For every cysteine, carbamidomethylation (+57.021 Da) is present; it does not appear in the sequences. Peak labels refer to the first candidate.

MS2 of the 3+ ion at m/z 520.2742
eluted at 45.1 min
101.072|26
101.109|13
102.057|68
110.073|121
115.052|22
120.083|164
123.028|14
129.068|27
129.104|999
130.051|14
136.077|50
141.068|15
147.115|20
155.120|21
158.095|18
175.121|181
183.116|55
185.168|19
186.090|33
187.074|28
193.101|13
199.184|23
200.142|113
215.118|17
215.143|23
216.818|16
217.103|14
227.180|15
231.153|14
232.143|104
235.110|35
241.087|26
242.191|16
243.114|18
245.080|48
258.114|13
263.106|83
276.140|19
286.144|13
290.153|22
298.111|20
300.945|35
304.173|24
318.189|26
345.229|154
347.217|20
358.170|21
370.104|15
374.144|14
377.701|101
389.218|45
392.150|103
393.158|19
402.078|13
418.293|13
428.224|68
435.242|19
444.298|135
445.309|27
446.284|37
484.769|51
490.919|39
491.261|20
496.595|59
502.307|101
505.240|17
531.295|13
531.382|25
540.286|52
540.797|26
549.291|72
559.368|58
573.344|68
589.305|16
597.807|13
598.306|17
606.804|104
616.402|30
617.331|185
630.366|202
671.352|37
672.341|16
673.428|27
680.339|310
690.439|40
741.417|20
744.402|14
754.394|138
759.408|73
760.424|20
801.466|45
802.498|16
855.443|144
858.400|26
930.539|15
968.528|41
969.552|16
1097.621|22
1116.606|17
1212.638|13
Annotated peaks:
175.121: y1
290.153: y2
389.218: y3
502.307: y4
617.331: y5
754.394: y6
377.701: y6(2+)
855.443: y7
428.224: y7(2+)
968.528: y8
484.769: y8(2+)
549.291: y9(2+)
606.804: y10(2+)
680.339: y11(2+)
496.595: y12(3+)
200.142: b2
158.095: y1-17
540.286: y9-18(2+)
183.116: b2-17
392.150: int FDE
101.109: immonium K
102.057: immonium E
110.073: immonium H
120.083: immonium F
ID: AKFDELTHDLVDR, confident, 99%
Calculated mass: 1557.7787 Da
Mass error: +14.1 ppm
Matched intensity: 41%
Backbone bonds with an ion: 12 of 12
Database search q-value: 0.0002
Probable second peptide in the scan: KLGFIGGQEGEVIGR, charge 3, m/z 520.63; its peaks: y2 232.143, b2 242.191, y3 345.229, y4 444.298, b4 446.284, b5 559.368, y5 573.344, y6 630.366, y7 759.408

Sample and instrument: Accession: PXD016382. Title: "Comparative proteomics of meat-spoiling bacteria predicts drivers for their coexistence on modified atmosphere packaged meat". Sample conditions: material: bacterial cells; medium: meat simulation medium; time: exponential growth phase. The peptides result from digestion with trypsin. The measurements used Q Exactive HF-X as the mass spectrometer and HCD for fragmentation.